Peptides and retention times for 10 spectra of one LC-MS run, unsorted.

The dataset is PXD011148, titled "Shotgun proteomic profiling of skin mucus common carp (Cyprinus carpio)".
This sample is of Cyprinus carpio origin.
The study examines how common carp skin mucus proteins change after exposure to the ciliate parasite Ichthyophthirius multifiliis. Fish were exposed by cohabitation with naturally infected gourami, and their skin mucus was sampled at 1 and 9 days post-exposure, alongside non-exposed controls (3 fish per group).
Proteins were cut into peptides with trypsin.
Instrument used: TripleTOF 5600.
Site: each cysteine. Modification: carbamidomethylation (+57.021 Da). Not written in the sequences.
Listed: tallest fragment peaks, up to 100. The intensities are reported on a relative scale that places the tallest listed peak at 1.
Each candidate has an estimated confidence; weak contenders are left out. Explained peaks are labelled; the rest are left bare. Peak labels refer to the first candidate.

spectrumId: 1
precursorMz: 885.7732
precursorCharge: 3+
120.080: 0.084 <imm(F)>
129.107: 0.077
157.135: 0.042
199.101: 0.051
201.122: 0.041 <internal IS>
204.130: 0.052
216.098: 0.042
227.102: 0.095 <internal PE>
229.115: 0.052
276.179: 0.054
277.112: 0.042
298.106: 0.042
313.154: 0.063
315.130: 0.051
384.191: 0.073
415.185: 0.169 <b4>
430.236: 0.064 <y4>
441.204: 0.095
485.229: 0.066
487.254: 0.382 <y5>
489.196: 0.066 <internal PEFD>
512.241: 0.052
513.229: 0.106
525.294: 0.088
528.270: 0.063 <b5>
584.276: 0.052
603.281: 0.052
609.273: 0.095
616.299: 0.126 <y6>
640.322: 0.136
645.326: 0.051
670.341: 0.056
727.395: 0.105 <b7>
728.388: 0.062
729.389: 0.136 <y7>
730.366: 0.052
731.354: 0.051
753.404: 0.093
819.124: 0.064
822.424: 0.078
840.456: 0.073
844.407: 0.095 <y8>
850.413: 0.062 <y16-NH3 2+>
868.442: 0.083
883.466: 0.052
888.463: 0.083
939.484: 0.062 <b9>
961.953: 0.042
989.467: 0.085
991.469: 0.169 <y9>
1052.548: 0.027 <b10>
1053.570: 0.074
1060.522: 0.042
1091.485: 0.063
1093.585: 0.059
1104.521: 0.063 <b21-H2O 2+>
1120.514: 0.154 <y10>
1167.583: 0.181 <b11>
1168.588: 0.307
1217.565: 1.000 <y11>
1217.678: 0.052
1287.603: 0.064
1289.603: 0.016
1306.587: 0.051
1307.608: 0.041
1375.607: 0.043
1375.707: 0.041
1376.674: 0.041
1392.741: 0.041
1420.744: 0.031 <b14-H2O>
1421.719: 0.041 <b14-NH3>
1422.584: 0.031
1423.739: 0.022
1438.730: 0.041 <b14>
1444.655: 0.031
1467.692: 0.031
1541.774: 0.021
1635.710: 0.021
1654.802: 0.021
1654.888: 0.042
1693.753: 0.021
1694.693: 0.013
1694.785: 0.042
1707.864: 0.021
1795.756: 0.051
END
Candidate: ADIDIKAPDLDISAPEFDIEGPEGK, 0.99
Recorded at 85.5 min

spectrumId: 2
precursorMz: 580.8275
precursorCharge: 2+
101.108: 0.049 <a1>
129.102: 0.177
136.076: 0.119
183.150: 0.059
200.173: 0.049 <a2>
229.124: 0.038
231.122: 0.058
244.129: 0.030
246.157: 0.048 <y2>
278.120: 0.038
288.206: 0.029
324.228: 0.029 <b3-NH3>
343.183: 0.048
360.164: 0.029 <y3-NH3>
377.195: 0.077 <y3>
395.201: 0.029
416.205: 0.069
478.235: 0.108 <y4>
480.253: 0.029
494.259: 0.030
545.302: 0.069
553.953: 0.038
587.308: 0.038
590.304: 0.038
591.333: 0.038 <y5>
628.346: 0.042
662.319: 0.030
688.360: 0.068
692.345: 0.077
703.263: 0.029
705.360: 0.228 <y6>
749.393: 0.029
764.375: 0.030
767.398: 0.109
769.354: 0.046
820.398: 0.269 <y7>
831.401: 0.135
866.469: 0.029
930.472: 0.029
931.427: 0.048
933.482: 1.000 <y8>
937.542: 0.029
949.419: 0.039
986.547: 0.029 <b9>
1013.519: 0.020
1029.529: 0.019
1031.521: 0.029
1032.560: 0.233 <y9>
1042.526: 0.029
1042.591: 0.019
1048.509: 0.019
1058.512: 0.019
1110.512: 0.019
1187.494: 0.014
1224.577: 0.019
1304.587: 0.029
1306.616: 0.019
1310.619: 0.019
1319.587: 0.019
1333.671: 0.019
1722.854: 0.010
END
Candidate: KVLDNLTMAR, 0.99
Recorded at 27.1 min

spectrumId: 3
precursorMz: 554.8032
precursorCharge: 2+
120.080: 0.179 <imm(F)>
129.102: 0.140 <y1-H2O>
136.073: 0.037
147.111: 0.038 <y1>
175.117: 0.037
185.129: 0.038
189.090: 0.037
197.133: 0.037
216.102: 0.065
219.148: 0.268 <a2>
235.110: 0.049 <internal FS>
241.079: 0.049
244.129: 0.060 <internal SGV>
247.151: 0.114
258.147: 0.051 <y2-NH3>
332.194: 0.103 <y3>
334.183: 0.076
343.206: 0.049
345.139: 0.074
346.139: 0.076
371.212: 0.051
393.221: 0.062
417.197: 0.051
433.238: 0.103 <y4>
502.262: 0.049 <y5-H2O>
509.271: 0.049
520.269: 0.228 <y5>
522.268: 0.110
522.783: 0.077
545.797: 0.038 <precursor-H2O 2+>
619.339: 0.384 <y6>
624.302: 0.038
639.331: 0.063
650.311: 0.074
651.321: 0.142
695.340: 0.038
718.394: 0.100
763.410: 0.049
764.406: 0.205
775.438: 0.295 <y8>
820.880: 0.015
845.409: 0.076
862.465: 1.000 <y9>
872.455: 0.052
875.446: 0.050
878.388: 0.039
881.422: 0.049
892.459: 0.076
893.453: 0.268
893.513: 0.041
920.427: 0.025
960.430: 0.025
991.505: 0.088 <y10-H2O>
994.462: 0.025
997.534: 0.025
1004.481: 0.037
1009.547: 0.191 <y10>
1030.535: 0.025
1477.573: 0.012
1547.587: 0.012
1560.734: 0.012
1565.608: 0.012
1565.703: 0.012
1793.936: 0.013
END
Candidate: VFSGVVSTGQK, 0.99
Recorded at 20.1 min

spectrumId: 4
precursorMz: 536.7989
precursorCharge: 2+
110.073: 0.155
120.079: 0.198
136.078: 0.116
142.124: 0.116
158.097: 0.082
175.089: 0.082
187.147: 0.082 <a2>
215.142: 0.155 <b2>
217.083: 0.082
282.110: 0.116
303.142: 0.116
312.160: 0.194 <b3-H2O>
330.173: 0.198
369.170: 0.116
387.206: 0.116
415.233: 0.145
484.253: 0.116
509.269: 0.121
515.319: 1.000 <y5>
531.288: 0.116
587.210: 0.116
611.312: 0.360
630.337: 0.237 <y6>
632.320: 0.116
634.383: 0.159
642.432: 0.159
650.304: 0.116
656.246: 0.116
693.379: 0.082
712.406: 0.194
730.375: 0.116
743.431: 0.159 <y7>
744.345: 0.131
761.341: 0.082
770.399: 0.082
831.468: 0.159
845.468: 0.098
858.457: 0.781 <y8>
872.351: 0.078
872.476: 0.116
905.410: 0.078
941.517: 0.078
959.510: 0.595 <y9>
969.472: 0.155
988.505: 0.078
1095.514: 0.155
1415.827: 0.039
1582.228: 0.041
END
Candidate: LTDIDPSLAK, 0.99
Recorded at 30.6 min

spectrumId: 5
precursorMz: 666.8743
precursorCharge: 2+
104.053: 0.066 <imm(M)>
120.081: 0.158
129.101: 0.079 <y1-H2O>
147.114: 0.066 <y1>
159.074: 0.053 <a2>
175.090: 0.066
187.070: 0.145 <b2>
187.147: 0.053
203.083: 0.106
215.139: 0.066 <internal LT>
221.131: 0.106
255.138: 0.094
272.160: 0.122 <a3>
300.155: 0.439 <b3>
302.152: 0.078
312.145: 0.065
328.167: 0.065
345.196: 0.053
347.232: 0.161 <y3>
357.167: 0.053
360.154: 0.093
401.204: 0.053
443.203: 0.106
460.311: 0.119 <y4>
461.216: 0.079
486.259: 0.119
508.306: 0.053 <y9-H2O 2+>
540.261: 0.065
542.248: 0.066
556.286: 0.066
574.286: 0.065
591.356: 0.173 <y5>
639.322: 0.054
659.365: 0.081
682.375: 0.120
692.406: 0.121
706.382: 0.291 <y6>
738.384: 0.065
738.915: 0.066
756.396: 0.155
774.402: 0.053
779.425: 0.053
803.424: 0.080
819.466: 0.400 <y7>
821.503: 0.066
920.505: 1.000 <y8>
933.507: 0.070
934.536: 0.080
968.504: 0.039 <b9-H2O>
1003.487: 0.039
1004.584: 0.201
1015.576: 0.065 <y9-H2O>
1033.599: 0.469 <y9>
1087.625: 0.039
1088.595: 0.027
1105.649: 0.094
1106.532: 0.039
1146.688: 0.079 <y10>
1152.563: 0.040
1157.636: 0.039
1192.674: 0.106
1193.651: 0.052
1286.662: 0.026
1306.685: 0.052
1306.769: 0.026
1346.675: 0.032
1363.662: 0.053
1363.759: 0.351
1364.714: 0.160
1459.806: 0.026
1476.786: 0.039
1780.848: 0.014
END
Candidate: GEILTLDMLTVK, 0.99
Recorded at 76.9 min

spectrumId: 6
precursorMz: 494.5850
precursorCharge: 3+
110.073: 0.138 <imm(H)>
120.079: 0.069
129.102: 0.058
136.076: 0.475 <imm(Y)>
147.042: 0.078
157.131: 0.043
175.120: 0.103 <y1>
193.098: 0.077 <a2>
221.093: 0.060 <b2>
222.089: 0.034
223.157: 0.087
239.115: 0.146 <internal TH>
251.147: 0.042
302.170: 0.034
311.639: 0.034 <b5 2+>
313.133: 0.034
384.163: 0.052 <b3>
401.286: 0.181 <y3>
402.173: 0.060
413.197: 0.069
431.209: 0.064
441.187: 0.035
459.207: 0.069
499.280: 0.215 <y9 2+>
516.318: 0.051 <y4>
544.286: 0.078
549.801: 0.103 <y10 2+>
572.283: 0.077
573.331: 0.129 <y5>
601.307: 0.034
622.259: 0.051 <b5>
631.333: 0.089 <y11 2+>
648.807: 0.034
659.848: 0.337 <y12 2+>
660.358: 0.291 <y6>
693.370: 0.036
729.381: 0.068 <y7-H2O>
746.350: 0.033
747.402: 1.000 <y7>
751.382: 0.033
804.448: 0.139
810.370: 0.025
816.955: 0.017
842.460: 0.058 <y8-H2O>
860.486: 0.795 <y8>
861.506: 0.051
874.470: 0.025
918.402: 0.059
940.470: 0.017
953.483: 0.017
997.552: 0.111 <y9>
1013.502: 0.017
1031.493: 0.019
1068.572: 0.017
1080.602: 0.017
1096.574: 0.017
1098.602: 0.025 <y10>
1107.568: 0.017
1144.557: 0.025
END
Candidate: YGYTHLSSGDLLR, 0.99
Recorded at 38.9 min

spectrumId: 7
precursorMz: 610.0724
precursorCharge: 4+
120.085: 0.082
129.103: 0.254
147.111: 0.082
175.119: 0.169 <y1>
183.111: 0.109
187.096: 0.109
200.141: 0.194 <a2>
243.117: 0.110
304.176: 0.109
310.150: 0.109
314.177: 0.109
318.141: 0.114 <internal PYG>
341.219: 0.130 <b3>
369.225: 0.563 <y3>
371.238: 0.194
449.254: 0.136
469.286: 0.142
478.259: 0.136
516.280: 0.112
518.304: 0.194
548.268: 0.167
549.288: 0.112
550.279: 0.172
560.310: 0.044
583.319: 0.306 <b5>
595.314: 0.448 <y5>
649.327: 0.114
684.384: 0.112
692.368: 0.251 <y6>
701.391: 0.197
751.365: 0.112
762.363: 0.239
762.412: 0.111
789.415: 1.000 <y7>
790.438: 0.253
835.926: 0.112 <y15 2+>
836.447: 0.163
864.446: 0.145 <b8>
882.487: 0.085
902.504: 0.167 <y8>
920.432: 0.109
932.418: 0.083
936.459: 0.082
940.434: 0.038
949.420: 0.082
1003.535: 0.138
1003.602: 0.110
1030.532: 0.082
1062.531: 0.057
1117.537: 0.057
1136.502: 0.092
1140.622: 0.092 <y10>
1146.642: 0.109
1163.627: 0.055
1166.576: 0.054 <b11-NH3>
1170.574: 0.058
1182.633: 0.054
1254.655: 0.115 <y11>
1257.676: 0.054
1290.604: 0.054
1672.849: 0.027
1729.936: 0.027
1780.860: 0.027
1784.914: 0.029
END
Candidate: NLLQNPSPYGVNHTIPPPEPPR, 0.99
Recorded at 52.5 min

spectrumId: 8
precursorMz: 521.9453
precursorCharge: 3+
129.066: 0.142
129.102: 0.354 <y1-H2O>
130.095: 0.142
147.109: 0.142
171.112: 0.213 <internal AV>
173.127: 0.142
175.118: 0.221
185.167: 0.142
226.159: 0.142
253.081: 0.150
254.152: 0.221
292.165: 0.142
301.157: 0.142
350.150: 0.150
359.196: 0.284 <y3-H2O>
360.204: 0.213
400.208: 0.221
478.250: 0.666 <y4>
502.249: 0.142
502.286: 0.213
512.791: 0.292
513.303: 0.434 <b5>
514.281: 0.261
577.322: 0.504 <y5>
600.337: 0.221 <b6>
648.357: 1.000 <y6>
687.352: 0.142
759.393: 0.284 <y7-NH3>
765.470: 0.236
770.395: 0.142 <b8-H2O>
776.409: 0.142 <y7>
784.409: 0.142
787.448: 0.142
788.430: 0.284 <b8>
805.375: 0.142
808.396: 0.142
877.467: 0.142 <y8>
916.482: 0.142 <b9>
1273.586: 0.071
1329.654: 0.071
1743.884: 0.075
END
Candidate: DGKVISSTQAVTETK, 0.99
Recorded at 16.4 min

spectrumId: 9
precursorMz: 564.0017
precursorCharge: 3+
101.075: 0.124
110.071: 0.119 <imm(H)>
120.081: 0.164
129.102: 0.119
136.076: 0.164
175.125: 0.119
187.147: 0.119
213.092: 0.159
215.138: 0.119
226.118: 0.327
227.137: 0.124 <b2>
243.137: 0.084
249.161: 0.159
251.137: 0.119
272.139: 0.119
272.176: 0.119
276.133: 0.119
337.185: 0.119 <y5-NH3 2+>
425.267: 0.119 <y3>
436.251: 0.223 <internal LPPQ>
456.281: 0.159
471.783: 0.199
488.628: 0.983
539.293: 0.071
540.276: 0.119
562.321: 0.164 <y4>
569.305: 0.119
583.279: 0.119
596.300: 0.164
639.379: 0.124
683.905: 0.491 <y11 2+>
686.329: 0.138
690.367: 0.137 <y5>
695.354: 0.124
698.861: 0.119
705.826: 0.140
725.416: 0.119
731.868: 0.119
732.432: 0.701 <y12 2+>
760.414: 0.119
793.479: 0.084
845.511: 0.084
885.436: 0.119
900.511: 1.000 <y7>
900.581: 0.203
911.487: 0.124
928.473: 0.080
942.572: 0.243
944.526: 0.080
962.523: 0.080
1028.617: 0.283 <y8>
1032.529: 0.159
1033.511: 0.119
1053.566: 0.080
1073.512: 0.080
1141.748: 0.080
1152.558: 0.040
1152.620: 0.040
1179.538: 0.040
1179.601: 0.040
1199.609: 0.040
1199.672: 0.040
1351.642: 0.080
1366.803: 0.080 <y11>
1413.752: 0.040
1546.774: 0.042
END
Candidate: [Acetyl]-ALPPQLKPIQHHLR, 0.99
Recorded at 40.8 min

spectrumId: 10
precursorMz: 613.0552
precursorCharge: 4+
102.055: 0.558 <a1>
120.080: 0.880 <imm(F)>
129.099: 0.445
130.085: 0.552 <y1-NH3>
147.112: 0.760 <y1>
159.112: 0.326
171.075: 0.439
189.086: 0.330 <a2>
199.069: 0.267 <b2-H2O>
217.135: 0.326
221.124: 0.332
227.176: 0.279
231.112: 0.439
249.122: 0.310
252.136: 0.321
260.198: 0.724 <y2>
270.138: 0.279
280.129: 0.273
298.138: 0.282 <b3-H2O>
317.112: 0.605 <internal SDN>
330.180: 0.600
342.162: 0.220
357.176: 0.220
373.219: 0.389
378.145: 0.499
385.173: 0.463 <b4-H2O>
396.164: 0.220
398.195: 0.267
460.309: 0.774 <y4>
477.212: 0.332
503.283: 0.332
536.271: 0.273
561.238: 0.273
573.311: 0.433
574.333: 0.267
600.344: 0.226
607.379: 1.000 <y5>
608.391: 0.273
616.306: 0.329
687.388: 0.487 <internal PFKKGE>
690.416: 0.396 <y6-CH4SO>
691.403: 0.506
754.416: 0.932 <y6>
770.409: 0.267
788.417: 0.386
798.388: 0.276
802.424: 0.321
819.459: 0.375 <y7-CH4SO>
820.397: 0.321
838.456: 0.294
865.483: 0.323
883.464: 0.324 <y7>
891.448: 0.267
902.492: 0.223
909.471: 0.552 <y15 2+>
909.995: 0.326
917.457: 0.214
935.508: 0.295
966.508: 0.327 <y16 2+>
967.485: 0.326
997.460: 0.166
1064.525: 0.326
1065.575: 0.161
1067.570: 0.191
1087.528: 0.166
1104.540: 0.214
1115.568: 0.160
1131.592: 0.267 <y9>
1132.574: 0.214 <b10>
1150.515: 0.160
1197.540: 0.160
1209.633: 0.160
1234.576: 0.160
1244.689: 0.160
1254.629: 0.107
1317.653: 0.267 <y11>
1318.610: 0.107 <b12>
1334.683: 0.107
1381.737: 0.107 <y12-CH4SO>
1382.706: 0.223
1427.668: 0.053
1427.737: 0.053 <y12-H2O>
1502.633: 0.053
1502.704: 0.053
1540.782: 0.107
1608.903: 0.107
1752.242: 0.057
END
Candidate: ESVSDNPFKKGETFEM[Oxidation]FTVIK, 0.99
Recorded at 59.2 min